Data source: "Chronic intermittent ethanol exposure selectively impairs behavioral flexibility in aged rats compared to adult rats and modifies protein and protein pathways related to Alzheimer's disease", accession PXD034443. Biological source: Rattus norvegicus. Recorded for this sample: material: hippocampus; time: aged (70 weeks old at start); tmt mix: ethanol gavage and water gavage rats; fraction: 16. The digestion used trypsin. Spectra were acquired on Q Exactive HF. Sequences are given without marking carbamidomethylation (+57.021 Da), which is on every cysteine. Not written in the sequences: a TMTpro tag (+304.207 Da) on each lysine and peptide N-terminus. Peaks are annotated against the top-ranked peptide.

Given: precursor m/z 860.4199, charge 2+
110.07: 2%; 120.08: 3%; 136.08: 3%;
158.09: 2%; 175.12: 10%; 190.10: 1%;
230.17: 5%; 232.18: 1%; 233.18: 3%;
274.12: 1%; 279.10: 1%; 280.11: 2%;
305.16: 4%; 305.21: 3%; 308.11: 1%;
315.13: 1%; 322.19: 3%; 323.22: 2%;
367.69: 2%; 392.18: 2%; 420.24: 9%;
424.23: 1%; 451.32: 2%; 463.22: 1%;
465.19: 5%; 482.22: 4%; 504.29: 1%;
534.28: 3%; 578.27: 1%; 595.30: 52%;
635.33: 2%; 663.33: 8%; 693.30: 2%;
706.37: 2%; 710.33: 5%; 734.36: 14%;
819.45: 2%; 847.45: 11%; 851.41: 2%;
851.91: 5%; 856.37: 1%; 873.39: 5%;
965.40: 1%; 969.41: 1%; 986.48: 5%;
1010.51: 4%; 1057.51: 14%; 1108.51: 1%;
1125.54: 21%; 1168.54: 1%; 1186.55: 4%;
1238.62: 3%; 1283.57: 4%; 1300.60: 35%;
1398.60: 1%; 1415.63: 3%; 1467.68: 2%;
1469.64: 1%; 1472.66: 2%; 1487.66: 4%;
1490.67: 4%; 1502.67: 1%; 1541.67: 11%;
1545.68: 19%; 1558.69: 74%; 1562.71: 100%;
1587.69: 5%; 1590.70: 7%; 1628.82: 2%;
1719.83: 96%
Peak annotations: y1 +R = 175.12 | y2 +F = 322.19 | y3 +C = 482.22 | y4 +I = 595.30 | y5 +D = 710.33 | y6 +Y = 873.39 | y7 +L = 986.48 | y8 +A = 1057.51 | y9 +E = 1186.55 | y10 +N = 1300.60 | b1 +D = 420.24 | b2 +N = 534.28 | b3 +E = 663.33 | b4 +A = 734.36 | b5 +L = 847.45 | b6 +Y = 1010.51 | b7 +D = 1125.54 | b8 +I = 1238.62 | y1-17 = 158.09 | y2-17 = 305.16 | y3-17 = 465.19 | y4-17 = 578.27 | y5-17 = 693.30 | y6-17 = 856.37 | y9-18 = 1168.54 | y10-17 = 1283.57 | b7-17 = 1108.51 | a3 = 635.33 | a4 = 706.37 | a5 = 819.45 | prec-18^2 = 851.41 | prec-17^2 = 851.91 | prec = 1719.83 | internal-NEA = 315.13 | internal-LYD = 392.18 | internal-ALYD = 463.22 | immonium F = 120.08 | immonium Y = 136.08 | intact tag = 305.21
Possible identities: {"DNEALYDICFR": "high"}
Modified residues: only the fixed ones
Formula: C69[13C]7H115N17[15N]2O24S
Error: -0.4 ppm
Share of listed intensity explained: 57%
Neutral mass: 1718.825 Da
Order not shown by the fragments: none